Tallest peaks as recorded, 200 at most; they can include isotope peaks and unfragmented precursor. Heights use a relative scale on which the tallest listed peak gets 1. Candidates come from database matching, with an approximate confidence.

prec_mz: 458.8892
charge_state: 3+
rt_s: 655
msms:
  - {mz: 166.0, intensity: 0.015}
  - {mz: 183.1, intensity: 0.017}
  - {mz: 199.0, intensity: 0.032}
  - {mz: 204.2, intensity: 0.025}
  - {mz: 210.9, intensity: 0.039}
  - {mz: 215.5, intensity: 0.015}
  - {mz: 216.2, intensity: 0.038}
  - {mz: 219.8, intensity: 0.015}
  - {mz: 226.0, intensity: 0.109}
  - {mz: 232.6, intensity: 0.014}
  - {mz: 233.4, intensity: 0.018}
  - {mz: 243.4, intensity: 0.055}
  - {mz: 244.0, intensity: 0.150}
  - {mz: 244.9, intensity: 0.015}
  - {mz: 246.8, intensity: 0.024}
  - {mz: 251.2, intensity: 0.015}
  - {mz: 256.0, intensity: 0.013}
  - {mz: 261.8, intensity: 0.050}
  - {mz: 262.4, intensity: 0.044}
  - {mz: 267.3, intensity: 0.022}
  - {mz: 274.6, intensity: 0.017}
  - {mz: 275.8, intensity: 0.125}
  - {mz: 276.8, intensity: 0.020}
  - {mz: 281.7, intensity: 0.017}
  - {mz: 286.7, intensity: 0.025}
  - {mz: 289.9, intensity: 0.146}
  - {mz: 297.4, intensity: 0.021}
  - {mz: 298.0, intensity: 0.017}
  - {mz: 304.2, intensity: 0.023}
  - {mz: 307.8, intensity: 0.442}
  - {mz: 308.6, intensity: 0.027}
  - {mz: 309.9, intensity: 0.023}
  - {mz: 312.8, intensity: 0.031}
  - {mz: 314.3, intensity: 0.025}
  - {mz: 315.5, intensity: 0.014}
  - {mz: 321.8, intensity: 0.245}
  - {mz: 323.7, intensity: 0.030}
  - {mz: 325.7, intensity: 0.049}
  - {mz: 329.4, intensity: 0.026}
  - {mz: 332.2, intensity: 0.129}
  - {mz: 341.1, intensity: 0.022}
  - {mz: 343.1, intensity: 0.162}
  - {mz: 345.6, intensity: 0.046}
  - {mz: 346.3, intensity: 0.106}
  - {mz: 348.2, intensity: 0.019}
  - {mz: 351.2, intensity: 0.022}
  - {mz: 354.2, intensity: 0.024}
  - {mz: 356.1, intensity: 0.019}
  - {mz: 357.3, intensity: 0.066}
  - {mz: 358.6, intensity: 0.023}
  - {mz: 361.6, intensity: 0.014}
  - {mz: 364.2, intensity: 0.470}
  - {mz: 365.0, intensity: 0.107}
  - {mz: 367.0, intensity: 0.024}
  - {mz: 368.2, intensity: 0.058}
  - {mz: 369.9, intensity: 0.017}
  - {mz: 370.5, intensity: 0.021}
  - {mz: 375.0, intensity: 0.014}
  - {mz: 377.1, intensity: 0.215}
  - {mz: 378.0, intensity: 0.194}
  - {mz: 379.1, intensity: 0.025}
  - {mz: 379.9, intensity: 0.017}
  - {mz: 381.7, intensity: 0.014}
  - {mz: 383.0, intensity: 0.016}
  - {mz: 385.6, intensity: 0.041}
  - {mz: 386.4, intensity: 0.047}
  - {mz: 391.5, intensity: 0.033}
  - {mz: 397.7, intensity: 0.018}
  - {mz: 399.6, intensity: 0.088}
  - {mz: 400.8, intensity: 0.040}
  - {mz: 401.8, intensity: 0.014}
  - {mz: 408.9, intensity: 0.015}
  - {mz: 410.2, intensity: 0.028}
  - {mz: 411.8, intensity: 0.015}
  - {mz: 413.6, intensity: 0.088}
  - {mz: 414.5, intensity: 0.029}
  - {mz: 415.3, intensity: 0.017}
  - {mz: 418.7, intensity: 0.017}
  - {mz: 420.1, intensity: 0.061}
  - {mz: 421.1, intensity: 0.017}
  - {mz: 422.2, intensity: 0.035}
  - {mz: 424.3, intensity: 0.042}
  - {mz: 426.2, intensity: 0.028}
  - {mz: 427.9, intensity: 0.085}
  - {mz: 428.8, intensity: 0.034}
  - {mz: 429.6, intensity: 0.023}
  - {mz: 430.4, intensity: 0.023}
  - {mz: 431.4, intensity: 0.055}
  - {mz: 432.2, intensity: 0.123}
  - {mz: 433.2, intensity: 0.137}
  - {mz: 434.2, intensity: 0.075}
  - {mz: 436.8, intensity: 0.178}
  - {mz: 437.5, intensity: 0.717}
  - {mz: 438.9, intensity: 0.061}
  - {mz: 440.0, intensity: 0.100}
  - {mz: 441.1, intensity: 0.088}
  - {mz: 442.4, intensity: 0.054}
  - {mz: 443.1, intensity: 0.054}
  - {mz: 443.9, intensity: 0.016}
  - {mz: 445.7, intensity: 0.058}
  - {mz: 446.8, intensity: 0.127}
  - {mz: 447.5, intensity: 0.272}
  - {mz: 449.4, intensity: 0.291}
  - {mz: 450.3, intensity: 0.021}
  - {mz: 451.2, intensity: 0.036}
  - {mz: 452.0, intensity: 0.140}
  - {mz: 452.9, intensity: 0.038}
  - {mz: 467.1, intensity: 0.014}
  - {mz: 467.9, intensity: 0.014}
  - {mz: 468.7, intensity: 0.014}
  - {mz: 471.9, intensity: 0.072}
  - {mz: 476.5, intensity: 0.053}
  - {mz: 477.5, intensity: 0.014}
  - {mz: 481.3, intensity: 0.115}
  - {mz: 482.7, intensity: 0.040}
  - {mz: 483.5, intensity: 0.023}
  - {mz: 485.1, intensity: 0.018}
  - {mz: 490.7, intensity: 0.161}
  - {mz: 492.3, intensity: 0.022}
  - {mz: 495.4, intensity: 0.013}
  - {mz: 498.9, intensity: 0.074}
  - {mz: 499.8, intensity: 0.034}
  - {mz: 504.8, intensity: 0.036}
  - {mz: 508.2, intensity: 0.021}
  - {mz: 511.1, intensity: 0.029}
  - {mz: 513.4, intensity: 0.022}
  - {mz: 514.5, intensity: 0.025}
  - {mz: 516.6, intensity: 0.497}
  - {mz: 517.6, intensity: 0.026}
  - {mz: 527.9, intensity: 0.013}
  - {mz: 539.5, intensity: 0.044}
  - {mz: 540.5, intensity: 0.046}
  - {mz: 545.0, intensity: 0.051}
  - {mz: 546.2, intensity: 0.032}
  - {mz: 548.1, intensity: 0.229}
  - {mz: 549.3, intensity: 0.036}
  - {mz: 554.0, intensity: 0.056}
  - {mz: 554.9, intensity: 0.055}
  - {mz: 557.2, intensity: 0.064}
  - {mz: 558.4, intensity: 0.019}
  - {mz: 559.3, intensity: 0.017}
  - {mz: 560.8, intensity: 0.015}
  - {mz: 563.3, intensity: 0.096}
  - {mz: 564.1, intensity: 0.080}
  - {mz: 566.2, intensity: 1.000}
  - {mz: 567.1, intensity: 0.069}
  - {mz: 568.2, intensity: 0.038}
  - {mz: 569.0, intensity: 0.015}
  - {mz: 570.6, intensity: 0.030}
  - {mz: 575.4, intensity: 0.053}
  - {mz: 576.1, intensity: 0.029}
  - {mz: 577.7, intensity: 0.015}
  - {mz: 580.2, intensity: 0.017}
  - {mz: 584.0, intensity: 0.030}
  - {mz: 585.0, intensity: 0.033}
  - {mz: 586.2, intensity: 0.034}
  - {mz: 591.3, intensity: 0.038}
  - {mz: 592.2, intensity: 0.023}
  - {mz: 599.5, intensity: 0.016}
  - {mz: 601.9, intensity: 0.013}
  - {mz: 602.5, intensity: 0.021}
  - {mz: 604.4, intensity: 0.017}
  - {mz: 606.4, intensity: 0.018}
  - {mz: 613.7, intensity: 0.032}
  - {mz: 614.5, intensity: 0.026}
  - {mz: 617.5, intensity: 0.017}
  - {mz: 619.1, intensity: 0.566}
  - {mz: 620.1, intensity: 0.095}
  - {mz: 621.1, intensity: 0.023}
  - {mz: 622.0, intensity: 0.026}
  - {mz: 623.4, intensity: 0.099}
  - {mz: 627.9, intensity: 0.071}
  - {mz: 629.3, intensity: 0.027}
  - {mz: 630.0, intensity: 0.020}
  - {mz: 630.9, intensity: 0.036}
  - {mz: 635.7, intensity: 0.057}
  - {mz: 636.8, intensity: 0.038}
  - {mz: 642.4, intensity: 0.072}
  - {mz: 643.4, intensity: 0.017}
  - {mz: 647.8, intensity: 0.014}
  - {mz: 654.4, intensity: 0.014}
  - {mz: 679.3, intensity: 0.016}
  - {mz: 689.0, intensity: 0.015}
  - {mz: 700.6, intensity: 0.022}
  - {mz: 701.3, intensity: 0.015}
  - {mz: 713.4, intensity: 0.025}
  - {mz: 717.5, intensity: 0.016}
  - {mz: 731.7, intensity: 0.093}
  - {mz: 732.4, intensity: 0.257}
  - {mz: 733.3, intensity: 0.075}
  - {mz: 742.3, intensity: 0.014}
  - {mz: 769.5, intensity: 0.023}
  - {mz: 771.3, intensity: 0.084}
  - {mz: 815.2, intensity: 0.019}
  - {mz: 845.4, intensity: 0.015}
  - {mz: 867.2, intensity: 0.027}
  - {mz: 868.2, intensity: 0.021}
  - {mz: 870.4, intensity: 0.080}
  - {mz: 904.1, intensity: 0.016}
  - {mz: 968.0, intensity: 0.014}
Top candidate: NEVAAVREEDDK (99%)
Modifications: none
Molecular formula: C55H91N17O24
Precursor error: +2.5 ppm
Backbone bonds with an ion: 4 of 11
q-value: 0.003
From protein: Large ribosomal subunit protein bL17 (rplQ, A0A2T5IP66)
Residues: 68-79
Taxon: Trichococcus patagoniensis
Neutral mass: 1373.646 Da
Stretches of unproven order: N1-E2, A5-E9, D10-K12
Peak labels: 377.1 y3, 481.3 y8²⁺, 516.6 y9²⁺, 566.2 y10²⁺, 244.0 b2, 343.1 b3, 436.8 y7-H2O²⁺, 226.0 b2-H2O, 490.7 b9-H2O²⁺

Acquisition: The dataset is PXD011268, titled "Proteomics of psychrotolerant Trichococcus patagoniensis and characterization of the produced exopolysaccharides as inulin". The sample originates from Trichococcus patagoniensis. Cleavage enzyme: trypsin. MS instrument: LTQ Orbitrap | fragmentation: CID. Fragments were measured at unit resolution, so match them within 0.5 m/z.